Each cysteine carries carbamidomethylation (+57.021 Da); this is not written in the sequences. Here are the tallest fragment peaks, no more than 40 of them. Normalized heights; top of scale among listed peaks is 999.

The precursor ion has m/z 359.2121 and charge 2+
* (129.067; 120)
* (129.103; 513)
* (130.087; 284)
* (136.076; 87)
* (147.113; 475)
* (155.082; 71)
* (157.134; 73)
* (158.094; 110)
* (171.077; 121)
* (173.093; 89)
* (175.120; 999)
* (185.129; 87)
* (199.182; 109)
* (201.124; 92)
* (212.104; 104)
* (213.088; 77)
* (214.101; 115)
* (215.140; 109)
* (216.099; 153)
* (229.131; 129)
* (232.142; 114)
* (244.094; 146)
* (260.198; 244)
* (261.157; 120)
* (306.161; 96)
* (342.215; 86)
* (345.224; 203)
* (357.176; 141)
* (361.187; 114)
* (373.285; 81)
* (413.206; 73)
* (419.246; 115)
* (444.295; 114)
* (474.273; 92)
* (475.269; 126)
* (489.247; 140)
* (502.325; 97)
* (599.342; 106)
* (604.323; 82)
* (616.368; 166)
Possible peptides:
1) TLELGGK - likely, 65%
2) TVEGALK - long shot, 10%
3) anything else - long shot, 25%
Assigned peaks (first sequence): y1 147.113; y3 261.157; y6 616.368; b2 215.140; y1-H2O 129.103; y1-NH3 130.087; y6-NH3 599.342

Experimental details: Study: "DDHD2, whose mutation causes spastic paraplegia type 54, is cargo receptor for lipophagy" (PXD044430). Sample: Homo sapiens. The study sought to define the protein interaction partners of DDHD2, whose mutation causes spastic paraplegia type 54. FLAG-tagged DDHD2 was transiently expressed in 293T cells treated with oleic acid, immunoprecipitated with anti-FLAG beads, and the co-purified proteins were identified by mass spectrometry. Experimental condition: strain: 293T; material: cell lysate; genotype: FLAG-DDHD2 overexpression; treatment: oleic acid; extract: anti-FLAG immunoprecipitation. Digestion enzyme: trypsin. Which instrument and fragmentation? Orbitrap Fusion Lumos and HCD.